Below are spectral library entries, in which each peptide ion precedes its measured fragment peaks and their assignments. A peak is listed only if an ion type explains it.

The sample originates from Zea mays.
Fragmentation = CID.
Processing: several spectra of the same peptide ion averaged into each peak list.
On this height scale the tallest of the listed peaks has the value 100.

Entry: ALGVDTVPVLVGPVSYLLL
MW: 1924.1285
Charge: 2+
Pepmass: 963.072
341.21 ... 5 = b4 | 358.26 ... 5 = y3 | 456.24 ... 8 = b5 | 539.28 ... 14 = b6-H2O
557.29 ... 28 = b6 | 608.36 ... 4 = y5 | 628.35 ... 12 = a7 | 638.34 ... 56 = b7-H2O
656.35 ... 100 = b7 | 753.40 ... 6 = b8 | 804.48 ... 13 = y7 | 843.48 ... 5 = y8-H2O
852.48 ... 19 = b9 | 853.47 ... 9 = b9 isotope | 861.49 ... 42 = y8 | 960.56 ... 11 = y9
965.56 ... 18 = b10 | 1046.62 ... 13 = b11-H2O | 1064.62 ... 34 = b11 | 1073.64 ... 12 = y10
1121.64 ... 13 = b12 | 1269.77 ... 20 = y12
$$$$
ID confidence: 99%

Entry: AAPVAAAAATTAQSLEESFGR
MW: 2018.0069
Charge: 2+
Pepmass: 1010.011
466.24 ... 14 = y4 | 623.34 ... 100 = b8 | 694.38 ... 95 = b9 | 724.32 ... 61 = y6
795.42 ... 22 = b10 | 878.45 ... 26 = b11-H2O | 924.43 ... 31 = y8 | 938.96 ... 55 = y19^2
949.50 ... 29 = b12-H2O | 1001.00 ... 41 = parent-H2O^2 | 1052.50 ... 29 = y9 | 1095.56 ... 10 = b13
1123.54 ... 16 = y10 | 1224.56 ... 33 = y11 | 1325.63 ... 26 = y12 | 1396.63 ... 14 = y13
1467.69 ... 27 = y14
$$$$
ID confidence: 99%

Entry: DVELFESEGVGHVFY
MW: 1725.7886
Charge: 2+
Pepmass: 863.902
187.11 ... 12 = a2 | 215.10 ... 20 = b2 | 329.14 ... 11 = y2 | 344.14 ... 100 = b3
429.22 ... 8 = a4 | 457.22 ... 49 = b4 | 565.27 ... 11 = y4 | 576.29 ... 7 = a5
604.29 ... 41 = b5 | 622.29 ... 50 = y5 | 635.79 ... 12 = y11^2 | 636.28 ... 11 = y11^2 isotope
650.29 ... 8 = b12^2 | 692.32 ... 7 = y12^2 | 692.82 ... 8 = y12^2 isotope | 699.82 ... 9 = b13^2
705.34 ... 8 = a6 | 721.36 ... 23 = y6 | 733.33 ... 37 = b6 | 778.38 ... 47 = y7
802.35 ... 8 = b7-H2O | 820.37 ... 13 = b7 | 907.42 ... 12 = y8 | 994.45 ... 54 = y9
1105.48 ... 18 = b10 | 1123.49 ... 48 = y10 | 1270.56 ... 40 = y11 | 1383.66 ... 19 = y12
1384.66 ... 19 = y12 isotope | 1512.68 ... 7 = y13
$$$$
ID confidence: 99%